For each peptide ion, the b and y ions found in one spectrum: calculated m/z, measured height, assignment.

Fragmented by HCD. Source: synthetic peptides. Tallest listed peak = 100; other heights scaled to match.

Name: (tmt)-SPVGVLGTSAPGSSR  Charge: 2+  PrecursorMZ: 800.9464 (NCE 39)
175.1190 48 y1
262.1510 11 y2
317.2022 100 b1
331.1668 2 y7^2+
349.1830 6 y3
406.2045 4 y4
414.2550 5 b2
503.2572 52 y5
513.3234 23 b3
570.3448 68 b4
574.2944 20 y6
661.3264 15 y7
669.4133 54 b5
762.3741 9 y8
782.4974 17 b6
819.3955 34 y9
839.5188 13 b7
932.4796 30 y10
940.5665 7 b8
1027.5985 7 b9
1031.5480 9 y11
1088.5695 30 y12
1098.6356 4 b10
1187.6378 11 y13
1284.6907 39 y14
1426.7739 7 b14

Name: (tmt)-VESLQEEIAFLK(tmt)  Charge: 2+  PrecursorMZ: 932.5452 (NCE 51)
329.2386 81 b1
376.2757 32 y1
458.2812 100 b2
489.3598 13 y2
545.3132 74 b3
636.4282 6 y3
658.3973 25 b4
707.4653 3 y4
786.4559 25 b5
915.4985 14 b6
1044.5410 7 b7

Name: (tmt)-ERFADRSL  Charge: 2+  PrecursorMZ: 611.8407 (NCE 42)
132.1019 23 y1
219.1339 22 y2
359.2128 28 b1
375.2350 100 y3
424.7268 79 b5^2+
432.7379 16 y7^2+
502.7774 67 b6^2+
515.3139 14 b2
546.2934 61 b7^2+
561.2991 16 y5
708.3675 35 y6
733.4194 17 b4
848.4464 87 b5

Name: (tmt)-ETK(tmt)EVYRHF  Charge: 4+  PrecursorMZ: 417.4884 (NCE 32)
166.0863 33 y1
303.1452 27 y2
359.2128 18 b1
361.1927 7 y5^2+
409.2628 84 b3^2+
455.6028 46 b7^3+
459.2463 15 y3
473.7841 100 b4^2+
501.2891 13 b8^3+
523.3184 17 b5^2+
604.3429 9 y7^2+
604.8500 20 b6^2+
622.3096 73 y4
682.9006 25 b7^2+
721.3780 21 y5

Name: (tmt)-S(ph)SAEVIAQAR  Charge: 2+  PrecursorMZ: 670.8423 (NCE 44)
175.1190 100 y1
246.1561 18 y2
374.2146 11 y3
397.1686 10 b1
445.2518 24 y4
555.2377 8 b3
558.3358 19 y5
657.4042 34 y6
684.2803 23 b4
783.3487 17 b5
786.4468 6 y7
857.4839 9 y8
896.4328 4 b6
944.5160 10 y9

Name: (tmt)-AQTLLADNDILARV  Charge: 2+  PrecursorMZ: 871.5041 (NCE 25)
274.1874 7 y2
301.2073 35 b1
345.2245 5 y3
429.2659 33 b2
458.3085 10 y4
530.3136 19 b3
571.3926 93 y5
643.3976 35 b4
756.4817 43 b5
800.4625 100 y7
812.9647 58 b13^2+
827.5188 18 b6
915.4894 14 y8
942.5458 85 b7
986.5266 23 y9
1099.6106 23 y10
1171.6156 58 b9
1212.6947 16 y11
1284.6997 6 b10
1313.7423 12 y12
1441.8009 12 y13

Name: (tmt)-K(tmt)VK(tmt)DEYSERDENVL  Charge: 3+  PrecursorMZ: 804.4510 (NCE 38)
132.1019 3 y1
231.1703 10 y2
294.2177 9 b1^2+
481.2329 4 y8^2+
522.3809 7 b3^2+
579.8943 100 b4^2+
587.4281 38 b1
644.4156 19 b5^2+
686.4965 7 b2
725.9473 11 b6^2+
745.3839 21 y6
833.9846 12 b8^2+
912.9625 9 y13^2+
1091.0914 9 b12^2+
1124.5219 19 y9
1253.5645 39 y10
1368.5914 6 y11

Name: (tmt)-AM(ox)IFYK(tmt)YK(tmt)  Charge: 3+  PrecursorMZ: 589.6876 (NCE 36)
301.2073 90 b1
376.2757 76 y1
448.2427 24 b2
448.8021 29 y3^2+
530.3338 50 y4^2+
539.3391 100 y2
561.3268 14 b3
603.8680 81 y5^2+
614.8619 17 b6^2+
660.4100 64 y6^2+
696.3935 14 b7^2+
708.3952 12 b4
733.9277 12 y7^2+
896.5970 29 y3
1059.6603 36 y4
1206.7288 26 y5

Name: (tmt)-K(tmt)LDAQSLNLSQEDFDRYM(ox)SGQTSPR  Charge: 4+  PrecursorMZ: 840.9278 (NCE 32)
272.1717 7 y2
408.2732 100 b3^2+
443.7917 13 b4^2+
507.8210 27 b5^2+
551.3370 33 b6^2+
599.7853 13 y10^2+
607.8791 20 b7^2+
664.9006 47 b8^2+
721.4426 20 b9^2+
730.8330 20 y12^2+
732.3635 7 y7
764.9586 7 b10^2+
788.3464 7 y13^2+
951.0226 13 b13^2+
960.4130 7 y16^2+
1042.4623 13 y9

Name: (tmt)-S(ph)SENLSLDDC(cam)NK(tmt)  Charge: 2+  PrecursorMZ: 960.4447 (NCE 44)
376.2757 100 y1
397.1686 20 b1
490.3187 41 y2
650.3493 77 y3
727.2861 5 b4
765.3763 33 y4
880.4032 20 y5
993.4872 9 y6
1080.5193 13 y7

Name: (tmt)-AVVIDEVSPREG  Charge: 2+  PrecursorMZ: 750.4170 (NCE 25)
301.2073 31 b1
400.2757 30 b2
458.2358 17 y4
499.3441 25 b3
545.2678 11 y5
612.4282 14 b4
644.3362 38 y6
648.3797 23 b10^2+
712.9009 21 b11^2+
727.4551 99 b5
773.3788 100 y7
856.4977 26 b6
888.4058 11 y8
955.5662 11 b7
1001.4898 12 y9
1042.5981 17 b8
1100.5582 15 y10
1199.6266 13 y11

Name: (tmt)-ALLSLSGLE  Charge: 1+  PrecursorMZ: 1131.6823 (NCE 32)
301.2073 34 b1
405.1980 2 y4
414.2914 67 b2
518.2820 3 y5
527.3754 80 b3
614.4075 100 b4
727.4915 57 b5
814.5236 56 b6
871.5450 52 b7
984.6291 44 b8